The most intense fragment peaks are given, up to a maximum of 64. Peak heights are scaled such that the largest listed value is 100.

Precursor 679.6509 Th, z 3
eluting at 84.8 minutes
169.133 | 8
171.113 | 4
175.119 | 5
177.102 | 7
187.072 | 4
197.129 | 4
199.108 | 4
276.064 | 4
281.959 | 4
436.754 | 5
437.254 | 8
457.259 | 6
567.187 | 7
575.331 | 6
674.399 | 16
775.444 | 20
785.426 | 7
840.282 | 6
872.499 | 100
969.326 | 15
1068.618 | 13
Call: (cam)-FSC(cam)DTDGEPVPTVTWLR
How sure: moderate
Measured neutral mass: 2035.931 Da
What each peak is: y_1 175.119, y_4 575.331, y_5 674.399, y_6 775.444, y_7 872.499, y_7(2+) 436.754, y_9 1068.618, b_4 567.187, b_7 840.282, b_8 969.326, y_3-17 457.259, a_1 177.102, int(PV-28) 169.133, int(PT-28) 171.113, int(GE) 187.072, int(PV) 197.129, int(PT) 199.108, int(C(cam)D) 276.064

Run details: Material from Mus musculus was analysed. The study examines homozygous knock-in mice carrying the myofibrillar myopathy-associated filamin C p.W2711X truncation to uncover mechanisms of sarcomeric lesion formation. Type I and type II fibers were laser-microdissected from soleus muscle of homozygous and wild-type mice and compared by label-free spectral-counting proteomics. Proteolysis: trypsin. MS used: Q Exactive.